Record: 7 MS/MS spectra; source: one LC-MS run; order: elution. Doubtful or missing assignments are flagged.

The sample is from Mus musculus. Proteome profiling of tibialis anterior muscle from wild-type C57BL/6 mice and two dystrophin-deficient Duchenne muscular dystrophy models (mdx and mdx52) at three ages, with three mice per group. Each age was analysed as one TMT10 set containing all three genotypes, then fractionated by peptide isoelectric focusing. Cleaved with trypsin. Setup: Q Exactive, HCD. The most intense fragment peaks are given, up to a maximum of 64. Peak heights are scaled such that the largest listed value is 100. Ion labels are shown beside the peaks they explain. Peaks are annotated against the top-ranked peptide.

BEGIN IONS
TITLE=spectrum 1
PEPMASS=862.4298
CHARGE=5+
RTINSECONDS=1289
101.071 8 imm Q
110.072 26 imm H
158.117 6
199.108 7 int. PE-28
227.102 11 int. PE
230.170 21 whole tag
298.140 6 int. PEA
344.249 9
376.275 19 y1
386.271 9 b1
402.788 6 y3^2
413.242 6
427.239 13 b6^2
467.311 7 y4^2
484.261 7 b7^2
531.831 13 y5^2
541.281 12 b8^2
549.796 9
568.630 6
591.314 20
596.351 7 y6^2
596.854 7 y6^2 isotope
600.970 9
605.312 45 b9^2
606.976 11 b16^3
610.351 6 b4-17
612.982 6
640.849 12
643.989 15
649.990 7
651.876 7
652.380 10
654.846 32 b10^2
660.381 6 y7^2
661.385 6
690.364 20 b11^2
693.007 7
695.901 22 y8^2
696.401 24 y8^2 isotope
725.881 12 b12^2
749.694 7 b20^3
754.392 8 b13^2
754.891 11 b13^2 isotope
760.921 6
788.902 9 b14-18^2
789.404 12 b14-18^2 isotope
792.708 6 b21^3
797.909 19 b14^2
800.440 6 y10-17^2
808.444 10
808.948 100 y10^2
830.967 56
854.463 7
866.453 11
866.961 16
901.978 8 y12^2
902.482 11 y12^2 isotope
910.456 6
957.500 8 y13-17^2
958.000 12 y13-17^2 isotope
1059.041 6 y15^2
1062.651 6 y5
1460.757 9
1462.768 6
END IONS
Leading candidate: (tmt)-RPSGPENNQVAAGSHSQENGEQADPEAQEEEAK(tmt)K(tmt) picked at isotope +2 (prob. 0.70); (tmt)-RPSGPENNQVAAGSHSQEN(deam)GEQADPEAQEEEAK(tmt)K(tmt) picked at isotope +1 (prob. 0.25)
The 1 Da shift has two readings: isotope or deamidation.

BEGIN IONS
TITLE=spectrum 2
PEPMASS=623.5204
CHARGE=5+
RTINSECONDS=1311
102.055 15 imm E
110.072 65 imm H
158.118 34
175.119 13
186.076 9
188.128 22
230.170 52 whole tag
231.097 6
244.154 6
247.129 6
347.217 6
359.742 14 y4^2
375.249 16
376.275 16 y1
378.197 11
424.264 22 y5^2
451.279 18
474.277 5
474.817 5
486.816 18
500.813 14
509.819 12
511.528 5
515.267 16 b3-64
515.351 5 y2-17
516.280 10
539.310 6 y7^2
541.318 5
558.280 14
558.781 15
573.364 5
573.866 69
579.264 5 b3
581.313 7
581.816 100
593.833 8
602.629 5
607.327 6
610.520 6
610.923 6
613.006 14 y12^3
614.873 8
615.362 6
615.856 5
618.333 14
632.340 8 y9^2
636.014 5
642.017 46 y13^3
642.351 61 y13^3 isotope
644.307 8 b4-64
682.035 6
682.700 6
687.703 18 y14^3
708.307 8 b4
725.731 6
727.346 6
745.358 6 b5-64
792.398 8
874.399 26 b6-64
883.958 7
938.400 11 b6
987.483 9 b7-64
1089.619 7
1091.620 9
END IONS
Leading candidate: (tmt)-M(ox)SDETELHSSEK(tmt)GETEESVRK(tmt) picked at isotope +2 (prob. 0.99)

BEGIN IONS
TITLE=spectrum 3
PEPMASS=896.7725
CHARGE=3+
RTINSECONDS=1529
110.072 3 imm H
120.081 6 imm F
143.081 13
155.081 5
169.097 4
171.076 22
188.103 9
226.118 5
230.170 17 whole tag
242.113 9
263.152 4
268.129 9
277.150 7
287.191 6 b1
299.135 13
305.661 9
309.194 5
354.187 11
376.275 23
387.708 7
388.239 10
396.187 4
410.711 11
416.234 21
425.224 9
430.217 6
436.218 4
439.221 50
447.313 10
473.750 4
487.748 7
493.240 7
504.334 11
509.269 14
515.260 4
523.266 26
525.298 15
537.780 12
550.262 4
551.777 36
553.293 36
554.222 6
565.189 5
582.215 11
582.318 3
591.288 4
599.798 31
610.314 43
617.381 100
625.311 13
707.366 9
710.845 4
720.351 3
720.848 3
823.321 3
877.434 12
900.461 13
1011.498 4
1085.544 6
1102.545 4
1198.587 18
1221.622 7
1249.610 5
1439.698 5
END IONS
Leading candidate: (tmt)-GSGEPAEQSHFMEDGTARQRLR (prob. 0.25)

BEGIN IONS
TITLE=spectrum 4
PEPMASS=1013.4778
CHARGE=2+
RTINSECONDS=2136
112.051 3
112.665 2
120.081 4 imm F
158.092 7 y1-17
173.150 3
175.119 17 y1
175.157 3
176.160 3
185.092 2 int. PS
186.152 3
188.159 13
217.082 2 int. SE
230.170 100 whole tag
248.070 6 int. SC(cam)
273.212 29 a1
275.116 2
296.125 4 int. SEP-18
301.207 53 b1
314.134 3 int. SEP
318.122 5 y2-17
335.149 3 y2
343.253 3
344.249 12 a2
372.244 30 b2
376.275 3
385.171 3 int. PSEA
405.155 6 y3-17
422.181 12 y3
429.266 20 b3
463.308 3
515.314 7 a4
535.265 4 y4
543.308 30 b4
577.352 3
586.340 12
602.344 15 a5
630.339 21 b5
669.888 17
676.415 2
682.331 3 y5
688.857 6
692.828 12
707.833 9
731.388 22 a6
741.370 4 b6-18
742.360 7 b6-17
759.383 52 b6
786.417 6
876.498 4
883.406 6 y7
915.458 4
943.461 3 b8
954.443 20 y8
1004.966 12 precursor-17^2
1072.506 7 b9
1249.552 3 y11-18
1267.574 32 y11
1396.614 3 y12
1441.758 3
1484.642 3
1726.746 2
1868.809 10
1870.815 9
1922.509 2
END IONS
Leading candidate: (tmt)-AAGNSEPSEASNFISC(cam)R (prob. 0.99)

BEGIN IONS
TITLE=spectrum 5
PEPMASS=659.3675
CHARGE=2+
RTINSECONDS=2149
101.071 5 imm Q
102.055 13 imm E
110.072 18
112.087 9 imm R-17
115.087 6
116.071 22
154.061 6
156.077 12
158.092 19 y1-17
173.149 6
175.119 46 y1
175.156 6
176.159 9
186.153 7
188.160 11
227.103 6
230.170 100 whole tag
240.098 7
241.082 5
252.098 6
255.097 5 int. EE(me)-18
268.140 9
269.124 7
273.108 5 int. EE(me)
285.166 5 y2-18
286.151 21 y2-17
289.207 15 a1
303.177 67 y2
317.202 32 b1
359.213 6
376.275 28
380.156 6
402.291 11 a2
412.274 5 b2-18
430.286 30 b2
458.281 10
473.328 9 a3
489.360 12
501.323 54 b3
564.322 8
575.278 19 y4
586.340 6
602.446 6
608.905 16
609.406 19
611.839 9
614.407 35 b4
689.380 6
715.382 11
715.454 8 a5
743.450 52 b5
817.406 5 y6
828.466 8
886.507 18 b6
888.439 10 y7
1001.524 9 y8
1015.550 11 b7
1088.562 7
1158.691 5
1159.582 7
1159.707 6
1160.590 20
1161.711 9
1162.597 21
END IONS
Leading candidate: (tmt)-SLALEE(me)EQR (prob. 0.85)

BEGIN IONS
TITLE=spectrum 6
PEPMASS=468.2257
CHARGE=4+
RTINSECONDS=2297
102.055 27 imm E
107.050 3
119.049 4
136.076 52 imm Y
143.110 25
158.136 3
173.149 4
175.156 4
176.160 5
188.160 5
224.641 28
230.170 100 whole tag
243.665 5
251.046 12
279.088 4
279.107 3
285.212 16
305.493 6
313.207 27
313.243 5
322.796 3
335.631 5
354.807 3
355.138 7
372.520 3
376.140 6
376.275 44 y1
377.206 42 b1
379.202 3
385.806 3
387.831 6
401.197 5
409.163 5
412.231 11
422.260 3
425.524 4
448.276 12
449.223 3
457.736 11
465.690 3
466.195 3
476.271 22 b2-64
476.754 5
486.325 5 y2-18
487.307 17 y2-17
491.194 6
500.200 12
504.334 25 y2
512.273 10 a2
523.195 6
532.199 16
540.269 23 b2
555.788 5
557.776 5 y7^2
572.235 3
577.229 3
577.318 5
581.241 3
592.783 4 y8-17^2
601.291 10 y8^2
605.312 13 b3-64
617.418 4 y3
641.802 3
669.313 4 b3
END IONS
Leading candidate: (tmt)-M(ox)YESAEC(cam)VIQK(tmt) with a calcium ion in place of two protons (+37.947 Da) (unlocalised) (prob. 0.90)

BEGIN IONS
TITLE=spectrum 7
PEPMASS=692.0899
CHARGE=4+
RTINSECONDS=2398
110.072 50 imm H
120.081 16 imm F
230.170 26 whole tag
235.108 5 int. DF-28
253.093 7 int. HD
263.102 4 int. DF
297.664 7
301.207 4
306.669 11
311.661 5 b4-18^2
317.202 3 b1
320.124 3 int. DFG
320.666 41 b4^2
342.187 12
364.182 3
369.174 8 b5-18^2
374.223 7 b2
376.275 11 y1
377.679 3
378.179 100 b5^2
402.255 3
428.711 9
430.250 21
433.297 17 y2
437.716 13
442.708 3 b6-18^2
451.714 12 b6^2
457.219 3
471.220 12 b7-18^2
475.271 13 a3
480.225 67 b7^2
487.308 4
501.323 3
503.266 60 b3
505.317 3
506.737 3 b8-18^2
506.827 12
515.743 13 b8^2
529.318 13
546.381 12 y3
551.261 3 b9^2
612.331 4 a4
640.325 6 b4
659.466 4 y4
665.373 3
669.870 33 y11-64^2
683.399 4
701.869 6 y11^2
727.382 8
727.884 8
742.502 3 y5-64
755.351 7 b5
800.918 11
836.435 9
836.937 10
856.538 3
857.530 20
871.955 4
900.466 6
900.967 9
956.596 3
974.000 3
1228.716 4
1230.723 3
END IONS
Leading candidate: (tmt)-SGEHDFGAAFDGD(-h2o)GDRNM(ox)ILGK(tmt) (prob. 0.40); (tmt)-SGEHDFGAAFDGDGD(-h2o)RNM(ox)ILGK(tmt) (prob. 0.40)
The site of the modification is ambiguous.